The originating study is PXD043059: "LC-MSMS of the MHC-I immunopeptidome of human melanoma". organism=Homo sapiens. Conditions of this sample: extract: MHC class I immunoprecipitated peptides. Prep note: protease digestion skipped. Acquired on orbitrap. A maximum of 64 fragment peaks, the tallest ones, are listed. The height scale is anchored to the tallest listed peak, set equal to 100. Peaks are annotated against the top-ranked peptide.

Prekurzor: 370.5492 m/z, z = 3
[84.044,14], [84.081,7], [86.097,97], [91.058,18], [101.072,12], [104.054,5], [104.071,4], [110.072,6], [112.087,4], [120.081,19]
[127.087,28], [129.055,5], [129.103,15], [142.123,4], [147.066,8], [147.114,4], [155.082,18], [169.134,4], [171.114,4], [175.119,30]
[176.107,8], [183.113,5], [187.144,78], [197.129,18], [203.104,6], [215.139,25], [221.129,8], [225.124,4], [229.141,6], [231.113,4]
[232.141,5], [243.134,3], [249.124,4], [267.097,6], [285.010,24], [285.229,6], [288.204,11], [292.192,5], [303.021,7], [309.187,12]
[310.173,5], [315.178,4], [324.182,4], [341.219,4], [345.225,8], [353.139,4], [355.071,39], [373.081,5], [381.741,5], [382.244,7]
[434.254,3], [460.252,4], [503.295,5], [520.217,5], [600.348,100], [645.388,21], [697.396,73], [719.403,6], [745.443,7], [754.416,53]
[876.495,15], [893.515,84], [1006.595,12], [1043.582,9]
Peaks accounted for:
175.119 y(1) +R
503.295 y(4) +EAK
600.348 y(5) +P
697.396 y(6) +P
754.416 y(7) +G
434.254 y(8)++ +L
243.134 b(2) +EL
225.124 b(2)-H2O
215.139 a(2)
84.044 E-H2O immonium
84.081 K-NH3 immonium
86.097 L/I immonium
112.087 R-NH3 immonium
Call: ELLGPPEAKR (confidence 99%)
Monoisotopic mass: 1108.6241 Da; Error: +1.5 ppm; Share of listed intensity explained: 41%; Bonds covered: 6 of 9; Measured neutral mass: 1108.626 Da; Order not fixed by the main ion series: E1-L2, E7-K9